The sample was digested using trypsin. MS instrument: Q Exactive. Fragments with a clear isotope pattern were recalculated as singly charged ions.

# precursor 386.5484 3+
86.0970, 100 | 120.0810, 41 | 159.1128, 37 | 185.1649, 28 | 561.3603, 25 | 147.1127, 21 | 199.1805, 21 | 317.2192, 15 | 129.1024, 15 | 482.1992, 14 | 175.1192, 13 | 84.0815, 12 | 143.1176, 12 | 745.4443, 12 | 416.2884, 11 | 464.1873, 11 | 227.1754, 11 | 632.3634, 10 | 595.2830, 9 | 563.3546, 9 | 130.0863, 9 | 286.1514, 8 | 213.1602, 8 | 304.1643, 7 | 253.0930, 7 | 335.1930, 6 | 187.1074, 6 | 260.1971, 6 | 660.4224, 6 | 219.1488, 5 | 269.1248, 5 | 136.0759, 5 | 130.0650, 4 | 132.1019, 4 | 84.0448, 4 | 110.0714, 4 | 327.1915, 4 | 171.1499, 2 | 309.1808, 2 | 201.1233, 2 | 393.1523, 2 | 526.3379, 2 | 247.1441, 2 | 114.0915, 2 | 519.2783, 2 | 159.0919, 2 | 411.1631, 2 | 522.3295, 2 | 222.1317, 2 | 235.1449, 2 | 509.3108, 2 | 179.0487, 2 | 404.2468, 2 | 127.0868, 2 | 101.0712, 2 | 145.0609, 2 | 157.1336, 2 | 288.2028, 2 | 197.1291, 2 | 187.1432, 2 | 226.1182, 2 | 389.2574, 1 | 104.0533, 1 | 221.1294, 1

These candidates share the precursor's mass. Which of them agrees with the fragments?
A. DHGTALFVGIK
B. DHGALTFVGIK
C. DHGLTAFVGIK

A, DHGTALFVGIK.

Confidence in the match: almost certain, 99%
Annotation: 84.08 is K-NH3 immonium, 86.10 is L/I immonium, 110.07 is H immonium, 120.08 is F immonium, 129.10 is y1-H2O, 130.09 is y1-NH3, 147.11 is y1, 159.11 is y3++, 219.15 is internal FV-CO, 247.14 is internal FV, 253.09 is b2, 260.20 is y2, 304.16 is internal FVG, 317.22 is y3, 393.15 is b4-H2O, 411.16 is b4, 416.29 is y4, 464.19 is b5-H2O, 482.20 is b5, 563.35 is y5, 595.28 is b6